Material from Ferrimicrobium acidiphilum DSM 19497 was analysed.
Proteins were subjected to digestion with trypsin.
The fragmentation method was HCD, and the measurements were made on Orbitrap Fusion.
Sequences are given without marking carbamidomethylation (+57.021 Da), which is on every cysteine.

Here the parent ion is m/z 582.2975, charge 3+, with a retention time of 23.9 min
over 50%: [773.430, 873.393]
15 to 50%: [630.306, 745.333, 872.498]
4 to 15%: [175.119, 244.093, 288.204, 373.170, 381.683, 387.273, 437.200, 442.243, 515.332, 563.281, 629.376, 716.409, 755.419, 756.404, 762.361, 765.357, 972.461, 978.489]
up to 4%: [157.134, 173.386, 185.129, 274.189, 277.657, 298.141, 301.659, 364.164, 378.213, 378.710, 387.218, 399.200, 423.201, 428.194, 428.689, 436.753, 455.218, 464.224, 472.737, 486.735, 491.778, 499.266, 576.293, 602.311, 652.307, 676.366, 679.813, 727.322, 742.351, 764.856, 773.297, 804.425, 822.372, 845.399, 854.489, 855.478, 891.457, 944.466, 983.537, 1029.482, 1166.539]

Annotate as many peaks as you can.
773.430 y7, 873.393 b8, 745.333 b7, 872.498 y8, 630.306 b6, 716.409 y6, 972.461 b9, 629.376 y5, 756.404 y7-NH3, 755.419 y7-H2O, 373.170 b7++, 175.119 y1, 437.200 b8++, 288.204 y2, 442.243 b4, 244.093 int(DQ), 515.332 y4, 387.273 y3, 499.266 b5, 944.466 a9, 486.735 b9++, 491.778 y9-H2O++, 1029.482 b10, 436.753 y8++, 378.213 y7-H2O++, 602.311 a6, 854.489 y8-H2O, 428.194 b8-H2O++, 845.399 a8, 387.218 y7++, 378.710 y7-NH3++, 679.813 b13++, 983.537 y9-NH3, 855.478 y8-NH3, 428.689 b8-NH3++, 727.322 b7-H2O, 576.293 prec-H2O+++, 364.164 b7-H2O++

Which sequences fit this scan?
GRVEGMDQVGSNQVIR
Reliability: 99%
Not ruled out: none found